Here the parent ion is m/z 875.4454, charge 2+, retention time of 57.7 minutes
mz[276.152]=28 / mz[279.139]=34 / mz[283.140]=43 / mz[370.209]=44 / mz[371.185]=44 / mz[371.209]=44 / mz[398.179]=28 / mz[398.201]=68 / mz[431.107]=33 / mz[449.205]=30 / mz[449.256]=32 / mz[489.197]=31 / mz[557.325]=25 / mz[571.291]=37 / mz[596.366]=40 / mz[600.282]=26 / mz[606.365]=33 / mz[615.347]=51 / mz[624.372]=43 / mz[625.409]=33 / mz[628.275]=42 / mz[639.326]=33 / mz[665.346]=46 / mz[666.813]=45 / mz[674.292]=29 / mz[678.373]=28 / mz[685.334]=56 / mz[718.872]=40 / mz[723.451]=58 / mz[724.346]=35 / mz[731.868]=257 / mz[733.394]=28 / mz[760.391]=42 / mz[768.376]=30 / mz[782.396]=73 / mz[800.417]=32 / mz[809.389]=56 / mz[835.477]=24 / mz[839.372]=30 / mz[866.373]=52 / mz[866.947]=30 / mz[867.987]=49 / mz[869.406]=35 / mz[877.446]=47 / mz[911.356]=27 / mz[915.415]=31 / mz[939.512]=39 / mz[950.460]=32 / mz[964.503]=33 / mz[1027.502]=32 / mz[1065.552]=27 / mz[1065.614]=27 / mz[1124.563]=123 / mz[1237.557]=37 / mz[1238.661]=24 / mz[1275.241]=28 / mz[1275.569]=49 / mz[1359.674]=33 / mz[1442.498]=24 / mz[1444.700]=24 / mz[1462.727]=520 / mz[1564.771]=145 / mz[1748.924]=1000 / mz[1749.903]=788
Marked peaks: 835.48 [y7]; 964.50 [y8 +E]; 1065.55 [y9 +T]; 1462.73 [y12 +PWN]; 731.87 [y12^2+]; 782.40 [y13^2+ +T]; 571.29 [b5]; 685.33 [b6 +N]; 915.42 [b8 +TE]; 1444.70 [y12-18]; 768.38 [b7-18]; 866.95 [precursor-17^2+]; 398.18 [int. PWN]; 628.28 [int. PWNTE]
Top hit: SVTPWNTEANDFIKK
Conf.: 0.90
Competing matches: none close
PTMs: none
Elemental formula: C79H120N20O25

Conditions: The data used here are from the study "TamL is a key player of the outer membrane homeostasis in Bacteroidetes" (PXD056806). Sampled organism(s): Flavobacterium johnsoniae. Sample details: medium: CYE medium. Proteins were proteolysed with trypsin. The measurements were made on timsTOF Pro.